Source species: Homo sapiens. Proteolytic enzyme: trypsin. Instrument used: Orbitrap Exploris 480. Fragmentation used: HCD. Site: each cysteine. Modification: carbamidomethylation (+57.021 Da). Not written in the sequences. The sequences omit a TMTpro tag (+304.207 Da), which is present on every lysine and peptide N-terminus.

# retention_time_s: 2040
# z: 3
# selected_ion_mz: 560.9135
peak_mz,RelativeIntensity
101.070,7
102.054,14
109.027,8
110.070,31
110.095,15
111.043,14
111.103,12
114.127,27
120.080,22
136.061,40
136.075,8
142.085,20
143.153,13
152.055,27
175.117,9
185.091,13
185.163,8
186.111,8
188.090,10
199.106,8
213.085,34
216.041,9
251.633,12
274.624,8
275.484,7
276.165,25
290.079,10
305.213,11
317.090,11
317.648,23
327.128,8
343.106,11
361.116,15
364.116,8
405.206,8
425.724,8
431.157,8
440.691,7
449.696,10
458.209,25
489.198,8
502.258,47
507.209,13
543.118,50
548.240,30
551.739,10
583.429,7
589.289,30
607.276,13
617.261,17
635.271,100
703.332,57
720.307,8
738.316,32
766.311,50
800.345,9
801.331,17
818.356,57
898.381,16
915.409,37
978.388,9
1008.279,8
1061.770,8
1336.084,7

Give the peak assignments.
635.271 [b2], 703.332 [y6], 818.356 [y7], 766.311 [b3], 502.258 [y4], 915.409 [y8], 213.085 [internal-PD], 738.316 [a3], 589.289 [y5], 548.240 [b1], 276.165 [y2], 458.209 [y8++], 801.331 [y7-NH3], 617.261 [b2-H2O], 898.381 [y8-NH3], 102.054 [imm(E)], 185.091 [internal-SP], 607.276 [a2], 251.633 [y4++], 305.213 [intact tag], 449.696 [y8-NH3++], 216.041 [imm(Y(ph))], 175.117 [y1], 800.345 [y7-H2O], 978.388 [b5], 136.075 [imm(Y)], 405.206 [y3], 431.157 [internal-SMPD], 327.128 [internal-PDN]

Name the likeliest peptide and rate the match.
1. Y[+79.9663]SMPDNSPETR: near certain, 99%

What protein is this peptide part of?
Tensin-1 (TNS1, Q9HBL0), residues 1544 to 1554.

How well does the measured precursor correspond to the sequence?
With a calculated m/z of 560.9135, the error comes to 0.0 ppm.

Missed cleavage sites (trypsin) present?
Zero.

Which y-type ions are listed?
y1, y2, y3, y4, y5, y6, y7 and y8.